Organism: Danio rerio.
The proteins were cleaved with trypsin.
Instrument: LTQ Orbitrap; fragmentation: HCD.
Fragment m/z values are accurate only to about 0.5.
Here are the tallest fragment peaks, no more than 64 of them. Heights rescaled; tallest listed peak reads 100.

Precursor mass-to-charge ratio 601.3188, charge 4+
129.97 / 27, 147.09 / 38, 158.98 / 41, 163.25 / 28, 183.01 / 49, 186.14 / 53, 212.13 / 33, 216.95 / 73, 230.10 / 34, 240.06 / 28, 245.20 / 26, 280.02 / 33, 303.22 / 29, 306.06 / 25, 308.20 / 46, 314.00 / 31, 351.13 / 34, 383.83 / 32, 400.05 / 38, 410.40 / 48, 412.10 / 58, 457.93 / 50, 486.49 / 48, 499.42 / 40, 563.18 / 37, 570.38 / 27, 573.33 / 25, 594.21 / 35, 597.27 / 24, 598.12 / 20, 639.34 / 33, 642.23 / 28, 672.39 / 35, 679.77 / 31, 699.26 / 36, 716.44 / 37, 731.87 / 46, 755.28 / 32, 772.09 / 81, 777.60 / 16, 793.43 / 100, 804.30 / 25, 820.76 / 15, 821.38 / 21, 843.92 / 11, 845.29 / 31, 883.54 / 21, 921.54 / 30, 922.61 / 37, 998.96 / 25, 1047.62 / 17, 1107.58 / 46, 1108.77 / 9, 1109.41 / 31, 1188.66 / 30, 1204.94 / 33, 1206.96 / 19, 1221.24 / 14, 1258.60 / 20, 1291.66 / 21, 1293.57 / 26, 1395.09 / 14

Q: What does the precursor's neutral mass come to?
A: 2401.246 Da, found by subtracting 1.00728 from the m/z and multiplying the difference by 4.

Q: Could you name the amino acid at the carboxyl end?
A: Lysine, K.

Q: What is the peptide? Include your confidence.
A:
#1 IVEGQDAEVGLSPWQVMLFRK (prob. 99%)

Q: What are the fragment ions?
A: y1-NH3 (129.97), y1 (147.09), W immonium (158.98), y2 (303.22), a3 (314.00), y4 (563.18), b13-H2O++ (639.34), b6 (642.23), y12++ (731.87), y6 (793.43), y14++ (845.29), y7 (921.54), y8 (1107.58), y8 isotope (1108.77), y10 (1291.66)

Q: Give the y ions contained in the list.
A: y1, y2, y4, y6, y7, y8, y10, y12 and y14.